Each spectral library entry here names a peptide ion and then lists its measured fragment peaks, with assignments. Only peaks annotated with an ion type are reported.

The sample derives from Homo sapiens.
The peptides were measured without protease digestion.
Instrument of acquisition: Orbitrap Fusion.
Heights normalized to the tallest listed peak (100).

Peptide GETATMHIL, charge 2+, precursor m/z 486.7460
102.05; 28 = E immonium
110.07; 83 = H immonium
132.10; 11 = y1
159.08; 100 = a2
187.07; 73 = b2
245.19; 5 = y2
256.13; 12 = int(TAT-H2O)
270.11; 29 = b3-H2O
274.14; 10 = int(TAT)
288.12; 15 = b3
341.15; 5 = b4-H2O
352.14; 15 = int(TMH-H2O)
370.15; 85 = int(TMH)
382.19; 22 = int(MHI)
382.25; 54 = y3
441.19; 34 = int(ATMH)
483.24; 30 = int(TMHI)
513.29; 8 = y4
573.24; 14 = b6-H2O
614.34; 23 = y5
685.37; 17 = y6
710.30; 23 = b7-H2O
786.42; 16 = y7
How sure: secure